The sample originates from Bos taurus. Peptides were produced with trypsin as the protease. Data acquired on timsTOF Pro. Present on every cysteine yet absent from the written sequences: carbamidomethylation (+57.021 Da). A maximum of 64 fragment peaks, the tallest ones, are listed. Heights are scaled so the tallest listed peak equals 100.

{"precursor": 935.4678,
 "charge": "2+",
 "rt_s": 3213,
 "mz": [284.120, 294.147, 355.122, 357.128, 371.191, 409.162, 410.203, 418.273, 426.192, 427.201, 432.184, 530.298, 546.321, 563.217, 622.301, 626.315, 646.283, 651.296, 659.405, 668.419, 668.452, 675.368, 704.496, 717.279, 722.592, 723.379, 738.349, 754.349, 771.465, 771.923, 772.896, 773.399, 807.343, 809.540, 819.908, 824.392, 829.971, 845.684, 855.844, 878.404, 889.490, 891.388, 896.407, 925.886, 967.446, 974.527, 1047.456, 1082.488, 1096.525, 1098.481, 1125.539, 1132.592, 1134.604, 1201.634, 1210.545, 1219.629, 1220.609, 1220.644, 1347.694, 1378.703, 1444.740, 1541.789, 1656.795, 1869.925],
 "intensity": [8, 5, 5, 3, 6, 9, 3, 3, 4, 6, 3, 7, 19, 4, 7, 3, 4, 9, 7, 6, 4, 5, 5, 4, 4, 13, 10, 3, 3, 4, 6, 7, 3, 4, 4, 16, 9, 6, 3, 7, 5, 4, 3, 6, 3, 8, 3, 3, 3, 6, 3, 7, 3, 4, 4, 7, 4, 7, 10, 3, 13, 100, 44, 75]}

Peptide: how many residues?
Residue count: 17.

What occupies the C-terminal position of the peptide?
That is lysine (K).

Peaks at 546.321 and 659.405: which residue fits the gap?
Subtraction gives 113.084, which matches the residue mass of leucine or isoleucine (L/I) (113.084).

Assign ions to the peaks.
- y5, 546.321
- y6 +I, 659.405
- y8 +WE, 974.527
- y10 +GT, 1132.592
- y11 +S, 1219.629
- y12 +Q, 1347.694
- y13 +P, 1444.740
- y14 +P, 1541.789
- y15 +D, 1656.795
- b4, 426.192
- b7 +PQS, 738.349
- b9 +GT, 896.407
- b10 +W, 1082.488
- y15-H2O++, 819.908
- b9-H2O, 878.404
- precursor, 1869.925
- int EIQ, 371.191
- int PPQS, 410.203
- int SGTW, 432.184

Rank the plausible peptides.
1) VNDPPQSGTWEIQVTAK [99%]

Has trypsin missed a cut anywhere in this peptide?
Zero.

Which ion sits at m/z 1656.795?
The ion observed at m/z 1656.795 is y15. It represents the last 15 residues (DPPQSGTWEIQVTAK), charge 1+.

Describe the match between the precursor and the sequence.
Expected m/z 935.4707; deviation -3.1 ppm.

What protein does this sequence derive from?
von Willebrand factor A domain-containing protein 7 (VWA7, Q0V8J4), residues 573 to 589.